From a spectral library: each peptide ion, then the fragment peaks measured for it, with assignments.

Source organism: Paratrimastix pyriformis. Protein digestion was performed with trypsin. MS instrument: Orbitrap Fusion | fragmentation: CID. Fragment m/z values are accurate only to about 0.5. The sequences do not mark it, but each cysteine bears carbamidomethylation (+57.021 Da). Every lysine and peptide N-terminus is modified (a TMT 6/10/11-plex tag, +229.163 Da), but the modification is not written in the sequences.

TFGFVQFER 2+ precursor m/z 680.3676
671.34; 100 <parent-H2O++> / 1204.68; 78 / 1185.73; 76 <b8> / 1029.60; 76 <y8> / 909.55; 71 <b6>
781.45; 49 <b5> / 882.42; 43 <y7> / 1205.70; 42 / 654.35; 41 / 658.33; 39
1203.64; 37 / 1130.61; 37 / 535.31; 34 <b3> / 1202.67; 28 / 331.32; 26 <b1>
1201.69; 26 / 1056.71; 21 <b7> / 230.28; 20 / 434.13; 19 / 659.28; 17
478.32; 17 <b2> / 458.23; 16 / 902.52; 15 / 662.67; 14 / 303.31; 13 <a1>
626.58; 13 / 287.33; 13 / 825.42; 12 <y6> / 716.12; 12 / 416.19; 10
636.09; 10 / 562.07; 9 / 614.62; 9 / 572.25; 9 / 1157.93; 9
579.29; 9 <y4> / 1169.68; 8 / 451.17; 8 <y3> / 391.24; 8 / 529.26; 7
1187.54; 7 / 710.11; 6 / 277.21; 6 / 450.25; 6 <a2> / 1017.41; 6
1167.58; 6 <b8-H2O> / 753.50; 6 <a5> / 633.97; 6 / 664.46; 6 <b4-H2O> / 733.36; 6
645.35; 6 / 732.36; 6 / 657.39; 6 / 1186.59; 5 <b8 iso1> / 544.01; 5
908.85; 5 / 831.46; 5 / 1131.61; 5 / 490.31; 5 / 668.71; 5
637.32; 5 / 655.57; 5 / 269.16; 5 / 910.65; 5 <b6 iso1>
Estimated probability: 99%

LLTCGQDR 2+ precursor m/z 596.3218
1017.53; 100 <b7> / 849.44; 76 <y7> / 587.53; 76 <parent-H2O++> / 1036.58; 58 / 343.32; 41 <b1>
456.41; 39 <b2> / 1035.51; 38 / 230.29; 37 / 736.30; 35 <y6> / 557.48; 35 <b3>
550.81; 29 / 902.58; 28 <b6> / 574.29; 28 / 717.38; 27 <b4> / 1037.62; 25
1034.55; 18 / 962.52; 18 / 175.13; 17 <y1> / 315.34; 17 <a1> / 575.35; 16
1033.60; 15 / 635.25; 14 <y5> / 774.38; 14 <b5> / 548.22; 12 / 644.35; 12
1018.40; 11 <b7 iso1> / 475.16; 8 <y4> / 1019.45; 8 / 578.70; 7 / 273.23; 6 <y2-NH3>
699.34; 6 <b4-H2O> / 566.32; 5 / 428.41; 5 <a2> / 342.42; 5 / 441.24; 5
513.40; 5 / 689.47; 5 <a4> / 423.24; 5 / 458.27; 4 <y4-NH3> / 584.83; 4
874.56; 4 <a6> / 564.40; 4 / 618.20; 4 <y5-NH3> / 529.16; 4 / 719.09; 4
791.41; 3 / 626.47; 3 / 509.46; 3 / 570.29; 3 / 539.36; 3 <b3-H2O>
186.16; 3 / 500.43; 3 / 565.47; 3 / 562.15; 3 / 304.71; 3
1016.38; 3 / 945.54; 3 / 1000.37; 3 / 325.30; 3 / 734.19; 2
455.69; 2 / 999.45; 2 <b7-H2O> / 718.42; 2 <b4 iso1> / 519.74; 2
Estimated probability: 99%

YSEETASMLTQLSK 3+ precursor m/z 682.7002
792.83; 100 <b12++> / 463.31; 52 <y2> / 836.27; 42 <b13++> / 671.92; 31 <b10++> / 376.31; 25 <y1>
621.51; 25 <b9++> / 576.36; 19 <y3> / 663.04; 17 <b10-H2O++> / 464.29; 13 <y2 iso1> / 736.24; 13 <b11++>
555.93; 12 <b8-H2O++> / 670.87; 11 / 727.12; 7 / 805.56; 6 <y5> / 704.42; 5 <y4>
377.29; 5 <y1 iso1> / 577.40; 4 <y3 iso1> / 827.24; 4 / 783.60; 4 <b12-H2O++> / 910.33; 4 <b6>
564.77; 4 <b8++> / 1129.72; 4 / 490.51; 4 / 1128.57; 3 <b8> / 1241.73; 3 <b9>
403.38; 3 <y5++> / 997.52; 2 <b7> / 427.36; 2 / 979.48; 2 <b7-H2O> / 705.49; 2 <y4 iso1>
806.54; 2 <y5 iso1> / 911.42; 2 <b6 iso1> / 980.54; 2 / 565.43; 2 / 375.67; 2
822.10; 2 / 738.30; 2 / 837.43; 2 / 664.78; 2 / 499.26; 2
945.79; 2 / 998.54; 2 <b7 iso1> / 558.24; 2 / 1242.78; 2 <b9 iso1> / 784.31; 2
839.15; 1 / 451.14; 1 / 230.20; 1 / 343.23; 1 / 657.95; 1
465.46; 1 / 673.59; 1 / 676.50; 1 / 344.03; 1 / 622.57; 1
788.47; 1 / 446.63; 1
Estimated probability: 99%